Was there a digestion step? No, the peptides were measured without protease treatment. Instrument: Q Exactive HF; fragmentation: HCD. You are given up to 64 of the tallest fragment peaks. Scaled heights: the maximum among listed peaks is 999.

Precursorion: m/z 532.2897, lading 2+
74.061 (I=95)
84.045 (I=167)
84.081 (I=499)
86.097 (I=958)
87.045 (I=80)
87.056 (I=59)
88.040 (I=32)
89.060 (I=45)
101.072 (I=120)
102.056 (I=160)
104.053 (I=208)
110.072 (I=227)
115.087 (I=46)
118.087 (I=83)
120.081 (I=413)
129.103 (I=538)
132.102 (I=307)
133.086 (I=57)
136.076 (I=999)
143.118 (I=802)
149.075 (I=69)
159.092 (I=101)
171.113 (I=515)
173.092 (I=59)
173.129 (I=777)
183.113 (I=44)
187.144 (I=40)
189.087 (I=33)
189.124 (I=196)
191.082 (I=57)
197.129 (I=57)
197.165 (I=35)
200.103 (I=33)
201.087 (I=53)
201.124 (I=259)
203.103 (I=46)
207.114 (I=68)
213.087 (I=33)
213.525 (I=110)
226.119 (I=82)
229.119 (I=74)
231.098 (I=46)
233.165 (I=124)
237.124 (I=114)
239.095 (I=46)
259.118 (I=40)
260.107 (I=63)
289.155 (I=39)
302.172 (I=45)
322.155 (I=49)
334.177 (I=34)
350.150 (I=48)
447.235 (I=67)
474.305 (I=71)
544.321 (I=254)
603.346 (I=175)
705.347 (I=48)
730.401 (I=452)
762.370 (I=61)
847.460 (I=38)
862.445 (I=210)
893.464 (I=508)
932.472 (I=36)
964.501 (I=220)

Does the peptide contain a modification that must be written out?
None to report.

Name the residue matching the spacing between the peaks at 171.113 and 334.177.
Peak-to-peak difference 163.064; matches tyrosine (Y), residue mass 163.063.

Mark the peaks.
m/z 132.102: y1
m/z 189.124: y2
m/z 544.321: y5
m/z 730.401: y6
m/z 893.464: y7
m/z 447.235: y7++
m/z 964.501: y8
m/z 171.113: b2
m/z 334.177: b3
m/z 932.472: b8
m/z 143.118: a2
m/z 200.103: QA internal
m/z 322.155: YW-CO internal
m/z 350.150: YW internal
m/z 84.045: immonium Q-NH3
m/z 86.097: immonium L/I
m/z 101.072: immonium Q
m/z 136.076: immonium Y
m/z 159.092: immonium W

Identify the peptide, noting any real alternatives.
VAYWRQAGL
Estimated probability: 99%